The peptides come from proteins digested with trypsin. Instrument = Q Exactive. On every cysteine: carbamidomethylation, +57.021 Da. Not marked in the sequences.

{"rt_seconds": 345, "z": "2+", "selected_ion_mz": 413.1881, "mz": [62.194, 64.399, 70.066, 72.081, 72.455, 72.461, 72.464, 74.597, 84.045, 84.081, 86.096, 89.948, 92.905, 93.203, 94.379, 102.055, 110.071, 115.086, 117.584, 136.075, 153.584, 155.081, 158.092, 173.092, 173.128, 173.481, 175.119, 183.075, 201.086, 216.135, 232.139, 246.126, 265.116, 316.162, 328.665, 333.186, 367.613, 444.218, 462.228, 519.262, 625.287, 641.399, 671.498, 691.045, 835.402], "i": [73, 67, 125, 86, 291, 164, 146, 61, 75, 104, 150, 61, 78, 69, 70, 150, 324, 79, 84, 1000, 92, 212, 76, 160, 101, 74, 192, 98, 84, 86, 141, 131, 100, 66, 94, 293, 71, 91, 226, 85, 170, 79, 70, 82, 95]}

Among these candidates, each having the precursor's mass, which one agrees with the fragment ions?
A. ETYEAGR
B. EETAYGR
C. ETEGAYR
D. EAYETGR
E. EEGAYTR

D
The number of matched b and y ions is 2 for A, 2 for B, 1 for C, 6 for D and 1 for E.

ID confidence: 0.99
Fragment matches:
175.119: y1
232.139: y2
333.186: y3
462.228: y4
625.287: y5
201.086: b2
158.092: y1-NH3
316.162: y3-NH3
444.218: y4-H2O
183.075: b2-H2O
102.055: a1
173.092: a2
84.045: immonium E-H2O
136.075: immonium Y